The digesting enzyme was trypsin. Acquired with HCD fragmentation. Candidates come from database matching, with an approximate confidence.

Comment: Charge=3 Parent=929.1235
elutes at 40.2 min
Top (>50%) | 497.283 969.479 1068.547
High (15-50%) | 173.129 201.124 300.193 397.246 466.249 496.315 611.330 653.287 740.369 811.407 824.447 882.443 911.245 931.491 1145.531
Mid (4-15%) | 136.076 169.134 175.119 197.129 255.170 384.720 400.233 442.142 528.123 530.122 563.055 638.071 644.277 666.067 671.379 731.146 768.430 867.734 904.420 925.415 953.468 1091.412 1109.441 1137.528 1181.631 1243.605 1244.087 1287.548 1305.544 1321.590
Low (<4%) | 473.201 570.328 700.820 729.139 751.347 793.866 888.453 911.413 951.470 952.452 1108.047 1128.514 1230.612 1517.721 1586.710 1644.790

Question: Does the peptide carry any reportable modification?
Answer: No reportable modification.

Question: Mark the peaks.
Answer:
mz,ion
497.283,y4
969.479,y9
1068.547,y10
201.124,b2
811.407,y7
300.193,b3
882.443,y8
740.369,y6
611.330,y5
1145.531,y23²⁺
496.315,b5
397.246,b4
173.129,a2
197.129,internal-VP
1243.605,y25²⁺
169.134,internal-VP-CO
1181.631,y11
175.119,y1
400.233,y3
952.452,y9-NH3
951.470,b10-NH3
1517.721,b16
473.201,internal-PNSSS

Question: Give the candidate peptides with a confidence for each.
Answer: SLVPVPNSSSSSSSSNSLVSAAENPPQR, probability 0.99

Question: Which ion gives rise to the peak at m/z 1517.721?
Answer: m/z 1517.721 is assigned as b16, that is, the first 16 residues (SLVPVPNSSSSSSSSN), charge 1+.

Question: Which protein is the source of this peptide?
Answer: Kelch repeat and BTB domain-containing protein 6 (KBTBD6, Q86V97), residues 310 to 337; number of other genes with the same peptide: 1.